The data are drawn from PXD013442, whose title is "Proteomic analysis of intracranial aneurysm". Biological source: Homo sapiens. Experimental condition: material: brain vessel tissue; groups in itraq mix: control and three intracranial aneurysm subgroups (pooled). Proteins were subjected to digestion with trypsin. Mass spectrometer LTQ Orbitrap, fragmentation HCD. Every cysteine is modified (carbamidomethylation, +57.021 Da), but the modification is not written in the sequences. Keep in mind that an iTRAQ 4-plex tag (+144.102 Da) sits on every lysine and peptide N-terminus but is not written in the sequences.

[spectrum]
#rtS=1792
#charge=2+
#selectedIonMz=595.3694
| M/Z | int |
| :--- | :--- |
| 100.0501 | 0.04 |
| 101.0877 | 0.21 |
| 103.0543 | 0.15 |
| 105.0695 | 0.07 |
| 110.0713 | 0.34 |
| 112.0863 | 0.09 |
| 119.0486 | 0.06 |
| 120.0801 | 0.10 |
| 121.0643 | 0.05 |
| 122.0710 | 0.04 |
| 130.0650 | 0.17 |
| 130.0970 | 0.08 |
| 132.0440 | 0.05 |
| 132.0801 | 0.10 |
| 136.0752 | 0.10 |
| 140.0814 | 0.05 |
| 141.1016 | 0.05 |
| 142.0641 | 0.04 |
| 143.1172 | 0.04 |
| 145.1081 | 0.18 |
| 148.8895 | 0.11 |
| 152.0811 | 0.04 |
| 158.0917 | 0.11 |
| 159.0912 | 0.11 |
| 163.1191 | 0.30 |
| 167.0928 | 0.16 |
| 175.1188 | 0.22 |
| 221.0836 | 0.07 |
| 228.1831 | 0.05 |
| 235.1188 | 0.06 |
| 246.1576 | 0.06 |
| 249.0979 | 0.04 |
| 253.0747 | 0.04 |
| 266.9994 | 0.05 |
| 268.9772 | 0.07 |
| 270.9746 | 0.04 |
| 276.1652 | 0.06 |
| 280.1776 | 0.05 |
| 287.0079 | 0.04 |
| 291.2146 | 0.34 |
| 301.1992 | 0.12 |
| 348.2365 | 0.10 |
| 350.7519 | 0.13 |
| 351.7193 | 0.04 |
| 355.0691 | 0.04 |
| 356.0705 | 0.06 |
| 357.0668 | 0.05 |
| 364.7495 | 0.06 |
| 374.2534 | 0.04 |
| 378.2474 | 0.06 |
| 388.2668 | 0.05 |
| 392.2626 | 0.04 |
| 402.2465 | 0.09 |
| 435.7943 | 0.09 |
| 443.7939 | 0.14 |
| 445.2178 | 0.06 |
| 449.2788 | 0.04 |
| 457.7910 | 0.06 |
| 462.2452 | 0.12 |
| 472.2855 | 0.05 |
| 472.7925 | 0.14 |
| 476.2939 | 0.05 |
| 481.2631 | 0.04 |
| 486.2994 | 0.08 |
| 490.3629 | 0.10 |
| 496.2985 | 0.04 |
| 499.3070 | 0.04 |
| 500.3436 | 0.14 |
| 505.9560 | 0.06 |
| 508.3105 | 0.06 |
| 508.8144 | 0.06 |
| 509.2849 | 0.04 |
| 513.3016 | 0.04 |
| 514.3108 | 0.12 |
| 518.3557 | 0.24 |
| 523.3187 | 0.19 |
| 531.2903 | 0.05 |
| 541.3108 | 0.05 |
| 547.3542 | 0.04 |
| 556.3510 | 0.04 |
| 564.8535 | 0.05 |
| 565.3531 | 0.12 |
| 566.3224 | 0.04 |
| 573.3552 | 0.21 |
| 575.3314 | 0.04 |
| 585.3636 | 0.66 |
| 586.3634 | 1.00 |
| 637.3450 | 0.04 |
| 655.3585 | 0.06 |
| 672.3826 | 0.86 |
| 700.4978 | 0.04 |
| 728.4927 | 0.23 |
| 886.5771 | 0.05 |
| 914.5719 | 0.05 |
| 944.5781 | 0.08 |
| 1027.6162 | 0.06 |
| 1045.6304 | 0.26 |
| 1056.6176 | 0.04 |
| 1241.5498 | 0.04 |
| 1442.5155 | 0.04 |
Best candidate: TKPIWTR (99%)
PTMs: only the fixed ones; Formula: C50[13C]6H92N14[15N]2O12; Mass error: +1.7 ppm; Cleavages seen: 6 of 6; Observed mass: 1188.724 Da
Annotation: 112.0863 is imm R-NH3 | 145.1081 is intact tag | 158.0917 is y(1)-NH3+ | 159.0912 is imm W | 175.1188 is y(1)+ | 246.1576 is b(1)+ | 276.1652 is y(2)+ | 364.7495 is b(4)++ | 445.2178 is y(3)-NH3+ | 449.2788 is b(5)-NH3++ | 457.7910 is b(5)++ | 462.2452 is y(3)+ | 472.7925 is y(6)++ | 490.3629 is a(2)+ | 499.3070 is b(6)-H2O++ | 500.3436 is b(2)-H2O+ | 508.3105 is b(6)++ | 508.8144 is b(6)++ M+1 | 518.3557 is b(2)+ | 575.3314 is y(4)+ | 586.3634 is parent-H2O++ | 655.3585 is y(5)-NH3+ | 672.3826 is y(5)+ | 700.4978 is a(4)+ | 728.4927 is b(4)+ | 886.5771 is a(5)+ | 914.5719 is b(5)+ | 944.5781 is y(6)+